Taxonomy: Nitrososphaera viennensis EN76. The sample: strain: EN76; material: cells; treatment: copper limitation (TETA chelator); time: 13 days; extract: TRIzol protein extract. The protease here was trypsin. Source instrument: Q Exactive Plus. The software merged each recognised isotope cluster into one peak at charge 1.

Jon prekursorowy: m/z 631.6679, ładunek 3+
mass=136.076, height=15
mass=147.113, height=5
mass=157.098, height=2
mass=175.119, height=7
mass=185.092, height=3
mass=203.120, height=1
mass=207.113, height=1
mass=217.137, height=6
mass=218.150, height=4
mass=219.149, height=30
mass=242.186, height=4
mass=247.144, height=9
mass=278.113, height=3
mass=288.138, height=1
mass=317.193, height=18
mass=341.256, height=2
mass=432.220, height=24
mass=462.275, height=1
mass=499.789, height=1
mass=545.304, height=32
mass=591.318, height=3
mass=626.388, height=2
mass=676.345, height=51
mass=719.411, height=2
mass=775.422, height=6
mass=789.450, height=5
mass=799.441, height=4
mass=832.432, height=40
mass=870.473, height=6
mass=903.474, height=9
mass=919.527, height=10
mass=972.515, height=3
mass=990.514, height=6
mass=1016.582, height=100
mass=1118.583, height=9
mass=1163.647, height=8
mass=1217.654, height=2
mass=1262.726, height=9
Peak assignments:
| m/z | ion |
|---|---|
| 175.12 | y1 +R |
| 317.19 | y3 +AA |
| 432.22 | y4 +D |
| 545.30 | y5 +I |
| 676.35 | y6 +M |
| 832.43 | y8 +GV |
| 903.47 | y9 +A |
| 242.19 | b2 +LK |
| 341.26 | b3 +V |
| 626.39 | b6 +VDA |
| 789.45 | b7 +Y |
| 1118.58 | b11 |
| 1217.65 | b12 +V |
| 972.52 | b9-18 |
| 157.10 | int GV |
| 278.11 | int YN |
| 288.14 | int GVM |
| 136.08 | imm Y |
First choice: LKVVDAYNSAGVMIDAAR
Probability correct: 99%
PTMs: none
Molecular formula: C82H137N23O26S
Calculated mass: 1891.9826 Da
Mass error: -0.4 ppm
Intensity explained: 52%
Backbone bonds with an ion: 12 of 17
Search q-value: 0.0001
Protein match: Myo-inositol-1-phosphate synthase (ino, A0A060HMU4)
Residues: 302-319
Taxon: Nitrososphaera viennensis
Precursor neutral mass: 1891.982 Da
Residues the ladder does not order: L1-K2, V4-A6, N8-S9